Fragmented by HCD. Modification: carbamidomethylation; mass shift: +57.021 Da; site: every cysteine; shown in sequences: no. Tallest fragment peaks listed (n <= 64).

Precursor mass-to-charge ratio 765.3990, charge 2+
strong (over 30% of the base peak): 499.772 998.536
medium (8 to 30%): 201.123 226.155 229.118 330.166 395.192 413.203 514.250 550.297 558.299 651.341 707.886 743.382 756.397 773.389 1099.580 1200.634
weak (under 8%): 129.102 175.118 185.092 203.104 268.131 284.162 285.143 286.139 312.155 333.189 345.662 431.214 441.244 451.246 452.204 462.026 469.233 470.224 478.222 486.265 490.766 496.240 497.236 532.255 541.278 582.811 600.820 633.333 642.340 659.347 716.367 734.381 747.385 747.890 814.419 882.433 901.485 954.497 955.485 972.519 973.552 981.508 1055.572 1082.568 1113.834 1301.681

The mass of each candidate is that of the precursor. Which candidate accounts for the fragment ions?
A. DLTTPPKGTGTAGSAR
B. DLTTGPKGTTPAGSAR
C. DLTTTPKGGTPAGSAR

C: DLTTTPKGGTPAGSAR. The counts of b and y ions that match are 12 for A, 14 for B and 21 for C.

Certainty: confident, 99%
Fragment assignments:
- y1, 175.118
- internal TT-18, 185.092
- a2, 201.123
- internal TT, 203.104
- internal PK, 226.155
- b2, 229.118
- b3-18, 312.155
- b3, 330.166
- y3, 333.189
- b4-18, 413.203
- b4, 431.214
- internal PKGGT, 441.244
- y10(2+), 451.246
- y11-18(2+), 490.766
- y11(2+), 499.772
- b5-18, 514.250
- b5, 532.255
- y6-17, 541.278
- y12(2+), 550.297
- y6, 558.299
- y13(2+), 600.820
- y14-18(2+), 642.340
- y14(2+), 651.341
- y7, 659.347
- y15(2+), 707.886
- y8, 716.367
- precursor-18(2+), 756.397
- y9, 773.389
- y10, 901.485
- b10-18, 954.497
- y11-17, 981.508
- y11, 998.536
- y12-17, 1082.568
- y12, 1099.580
- y13, 1200.634
- y14, 1301.681